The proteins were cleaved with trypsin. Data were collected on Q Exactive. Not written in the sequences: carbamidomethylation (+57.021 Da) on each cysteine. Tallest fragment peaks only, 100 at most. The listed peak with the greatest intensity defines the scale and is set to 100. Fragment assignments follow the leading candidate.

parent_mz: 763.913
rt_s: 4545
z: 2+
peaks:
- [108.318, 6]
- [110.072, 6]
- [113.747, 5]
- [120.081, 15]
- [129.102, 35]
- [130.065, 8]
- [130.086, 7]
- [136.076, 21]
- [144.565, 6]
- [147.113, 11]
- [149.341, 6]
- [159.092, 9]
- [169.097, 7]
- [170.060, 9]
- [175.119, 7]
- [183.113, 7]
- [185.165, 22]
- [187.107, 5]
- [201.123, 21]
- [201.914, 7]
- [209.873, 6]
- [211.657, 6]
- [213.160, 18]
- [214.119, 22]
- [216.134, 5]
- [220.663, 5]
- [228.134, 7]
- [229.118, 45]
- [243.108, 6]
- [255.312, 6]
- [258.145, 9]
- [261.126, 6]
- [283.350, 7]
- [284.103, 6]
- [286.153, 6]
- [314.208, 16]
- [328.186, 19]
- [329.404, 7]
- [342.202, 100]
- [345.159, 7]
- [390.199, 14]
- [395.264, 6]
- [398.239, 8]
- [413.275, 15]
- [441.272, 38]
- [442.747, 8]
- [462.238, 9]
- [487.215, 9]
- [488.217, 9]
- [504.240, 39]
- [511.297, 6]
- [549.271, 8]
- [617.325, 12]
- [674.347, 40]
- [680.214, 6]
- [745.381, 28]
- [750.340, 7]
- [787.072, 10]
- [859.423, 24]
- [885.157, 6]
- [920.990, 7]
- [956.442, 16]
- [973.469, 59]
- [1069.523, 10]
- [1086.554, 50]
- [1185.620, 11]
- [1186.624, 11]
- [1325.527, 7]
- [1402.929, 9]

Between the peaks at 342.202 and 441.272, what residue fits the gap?
Between the peaks lies a gap of 99.070, matching valine (V), for which the residue mass is 99.068.

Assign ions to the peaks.
y1-H2O 129.102
y1-NH3 130.086
y1 147.113
internal-IV-CO 185.165
a2 201.123
internal-IV 213.160
internal-IN 228.134
b2 229.118
internal-NAG 243.108
y2-H2O 258.145
a3 314.208
internal-DIV 328.186
b3 342.202
y3 390.199
a4 413.275
b4 441.272
y4-NH3 487.215
y4 504.240
y5 617.325
y6 674.347
y7 745.381
y8 859.423
y9-NH3 956.442
y9 973.469
y10-NH3 1069.523
y10 1086.554
y11 1185.620
y11 13C 1186.624

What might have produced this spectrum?
1. LDIVINNAGINNEK (99%)

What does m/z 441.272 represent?
The peak at m/z 441.272 is b4: the first 4 residues (LDIV), charge 1+.